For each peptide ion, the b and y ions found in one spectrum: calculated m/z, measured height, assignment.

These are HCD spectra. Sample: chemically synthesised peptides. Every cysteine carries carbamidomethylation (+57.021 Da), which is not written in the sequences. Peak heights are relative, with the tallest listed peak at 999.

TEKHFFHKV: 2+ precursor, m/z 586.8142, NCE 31
BEGIN PEAKS
231.098 | 257 b2
246.181 | 678 y2
383.240 | 327 y3
407.722 | 182 y6++
464.227 | 136 b7++
471.769 | 410 y7++
528.275 | 999 b8++
643.320 | 263 b5
677.377 | 330 y5
814.436 | 568 y6
927.447 | 437 b7
942.531 | 260 y7
END PEAKS

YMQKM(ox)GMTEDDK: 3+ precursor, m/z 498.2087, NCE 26
BEGIN PEAKS
147.113 | 97 y1
262.140 | 443 y2
276.136 | 4 b4++
295.111 | 227 b2
304.132 | 50 y5++
349.654 | 17 b5++
369.652 | 19 y6++
377.167 | 82 y3
378.164 | 51 b6++
423.170 | 56 b3
443.685 | 24 b7++
471.681 | 31 y8++
494.208 | 21 b8++
506.209 | 112 y4
535.728 | 273 y9++
551.265 | 29 b4
599.758 | 905 y10++
607.257 | 506 y5
616.243 | 75 b10++
665.278 | 999 y11++
673.757 | 20 b11++
698.300 | 5 b5
738.297 | 55 y6
755.321 | 58 b6
795.319 | 139 y7
886.362 | 31 b7
942.354 | 98 y8
1070.449 | 37 y9
END PEAKS

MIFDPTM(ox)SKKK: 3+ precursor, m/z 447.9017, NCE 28
BEGIN PEAKS
147.113 | 128 y1
245.132 | 150 b2
275.208 | 48 y2
319.189 | 8 y5++
369.713 | 24 y6++
392.200 | 9 b3
403.303 | 8 y3
418.239 | 999 y7++
475.752 | 168 y8++
490.335 | 36 y4
507.227 | 11 b4
549.287 | 490 y9++
605.829 | 126 y10++
637.370 | 59 y5
738.418 | 70 y6
835.471 | 332 y7
950.498 | 81 y8
1097.566 | 15 y9
END PEAKS